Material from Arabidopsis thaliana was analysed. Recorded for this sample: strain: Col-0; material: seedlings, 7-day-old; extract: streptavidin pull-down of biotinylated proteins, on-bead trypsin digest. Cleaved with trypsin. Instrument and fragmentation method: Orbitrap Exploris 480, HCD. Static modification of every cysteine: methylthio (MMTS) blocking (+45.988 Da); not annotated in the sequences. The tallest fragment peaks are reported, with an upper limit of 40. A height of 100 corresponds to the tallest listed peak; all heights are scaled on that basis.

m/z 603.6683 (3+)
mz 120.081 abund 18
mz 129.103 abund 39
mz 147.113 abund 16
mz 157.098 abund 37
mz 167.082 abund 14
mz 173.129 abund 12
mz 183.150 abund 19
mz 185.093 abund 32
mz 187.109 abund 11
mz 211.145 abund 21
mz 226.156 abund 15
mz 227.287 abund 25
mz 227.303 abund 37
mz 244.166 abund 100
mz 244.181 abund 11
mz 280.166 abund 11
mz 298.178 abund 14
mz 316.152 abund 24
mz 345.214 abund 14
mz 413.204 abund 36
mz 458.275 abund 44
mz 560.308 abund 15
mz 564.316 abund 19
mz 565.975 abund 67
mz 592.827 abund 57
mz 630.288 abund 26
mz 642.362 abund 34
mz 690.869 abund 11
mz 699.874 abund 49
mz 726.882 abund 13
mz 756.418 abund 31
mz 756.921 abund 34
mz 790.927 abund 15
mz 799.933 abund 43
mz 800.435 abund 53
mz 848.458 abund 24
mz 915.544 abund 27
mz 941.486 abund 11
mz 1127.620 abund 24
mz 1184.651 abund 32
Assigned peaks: imm(F) = 120.081 | y1-H2O = 129.103 | y1 = 147.113 | internal VG = 157.098 | internal PS-H2O = 167.082 | a2 = 183.150 | internal PS = 185.093 | b2 = 211.145 | y2-H2O = 226.156 | y2 = 244.166 | b3-H2O = 280.166 | b3 = 298.178 | internal SLD = 316.152 | y3 = 345.214 | internal PSLD = 413.204 | y8^2 = 458.275 | y10^2 = 564.316 | y16^3 = 565.975 | y11^2 = 592.827 | y12^2 = 642.362 | y13-H2O^2 = 690.869 | y13^2 = 699.874 | y14^2 = 756.418 | y14^2 13C = 756.921 | y15-H2O^2 = 790.927 | y15^2 = 799.933 | y15^2 13C = 800.435 | y16^2 = 848.458 | y8 = 915.544 | y10 = 1127.620 | y11 = 1184.651
Assignment: IPSLDVGPN[+0.9840]GRPLFTPK, 98%
Precursor error: -0.1 ppm
Matched intensity: 86%
Bonds covered: 11 of 16
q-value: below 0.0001
Residues whose order the peaks leave open: P8-N9, G10-F14